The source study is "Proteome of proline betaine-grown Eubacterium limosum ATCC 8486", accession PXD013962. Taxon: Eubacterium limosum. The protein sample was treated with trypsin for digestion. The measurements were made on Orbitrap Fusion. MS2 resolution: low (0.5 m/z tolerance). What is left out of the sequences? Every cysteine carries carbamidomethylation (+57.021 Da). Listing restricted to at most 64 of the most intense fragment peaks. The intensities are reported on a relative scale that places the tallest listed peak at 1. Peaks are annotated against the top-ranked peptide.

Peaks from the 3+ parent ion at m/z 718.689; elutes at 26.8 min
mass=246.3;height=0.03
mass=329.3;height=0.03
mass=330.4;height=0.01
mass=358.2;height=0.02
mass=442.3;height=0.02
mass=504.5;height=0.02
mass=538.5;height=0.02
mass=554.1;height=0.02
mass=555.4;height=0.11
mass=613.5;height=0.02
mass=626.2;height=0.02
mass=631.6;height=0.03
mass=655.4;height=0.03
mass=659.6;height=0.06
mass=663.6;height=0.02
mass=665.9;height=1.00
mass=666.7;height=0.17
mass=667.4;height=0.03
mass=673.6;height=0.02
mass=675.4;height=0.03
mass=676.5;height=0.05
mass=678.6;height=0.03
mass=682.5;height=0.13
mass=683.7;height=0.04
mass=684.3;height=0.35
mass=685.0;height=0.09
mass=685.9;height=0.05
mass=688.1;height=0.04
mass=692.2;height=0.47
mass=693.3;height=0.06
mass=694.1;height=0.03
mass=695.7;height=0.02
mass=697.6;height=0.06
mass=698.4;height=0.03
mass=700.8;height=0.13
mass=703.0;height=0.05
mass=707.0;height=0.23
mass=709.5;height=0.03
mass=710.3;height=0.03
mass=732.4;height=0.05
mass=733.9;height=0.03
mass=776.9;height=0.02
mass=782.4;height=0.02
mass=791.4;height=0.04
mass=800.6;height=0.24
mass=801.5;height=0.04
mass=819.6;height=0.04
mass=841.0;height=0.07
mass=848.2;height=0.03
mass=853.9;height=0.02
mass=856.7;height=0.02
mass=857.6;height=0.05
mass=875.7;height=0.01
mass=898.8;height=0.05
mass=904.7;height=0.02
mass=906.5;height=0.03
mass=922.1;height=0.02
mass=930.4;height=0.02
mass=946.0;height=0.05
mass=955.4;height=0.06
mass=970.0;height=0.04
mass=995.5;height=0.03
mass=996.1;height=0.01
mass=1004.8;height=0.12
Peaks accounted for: 246.3 y2 +VK; 675.4 y6; 732.4 y7 +G; 906.5 y9 +SS; 504.5 y10++ +T; 692.2 y14++; 800.6 y16++ +CG; 970.0 y19++ +ILL; 329.3 b3 +SQI; 555.4 b5 +LL; 1004.8 b20++
Candidates, best first:
1. SQILLCGGTGCTSSGSQTLVK [99%]
Mods: only the fixed ones
Elemental formula: C87H152N26O33S2
Calculated monoisotopic mass: 2153.0457 Da
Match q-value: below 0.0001
Neutral mass: 2153.045 Da